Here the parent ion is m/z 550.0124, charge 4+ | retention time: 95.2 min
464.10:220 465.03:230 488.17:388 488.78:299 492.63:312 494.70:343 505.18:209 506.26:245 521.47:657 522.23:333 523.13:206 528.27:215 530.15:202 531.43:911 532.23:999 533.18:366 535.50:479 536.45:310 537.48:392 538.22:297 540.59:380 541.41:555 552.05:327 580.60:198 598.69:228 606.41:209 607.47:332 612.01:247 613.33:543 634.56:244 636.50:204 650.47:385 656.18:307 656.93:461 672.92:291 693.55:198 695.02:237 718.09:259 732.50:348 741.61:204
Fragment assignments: y6 606.41; y11++ 607.47; y12++ 672.92; y13++ 741.61
Possible peptides: {"DDEVEKHMDIIHEMAVTGK": "99%"}
Monoisotopic mass: 2196.0191 Da
Matched intensity: 8%
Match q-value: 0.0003
Order not fixed by the main ion series: D1-K6, D9-E13, M14-K19

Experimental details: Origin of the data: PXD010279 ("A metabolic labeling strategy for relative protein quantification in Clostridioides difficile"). The sample is from Clostridioides difficile 630. Proteolysis: trypsin. How were the spectra acquired? On LTQ Orbitrap Velos, using CID. Expect fragment mass errors of up to 0.5 m/z.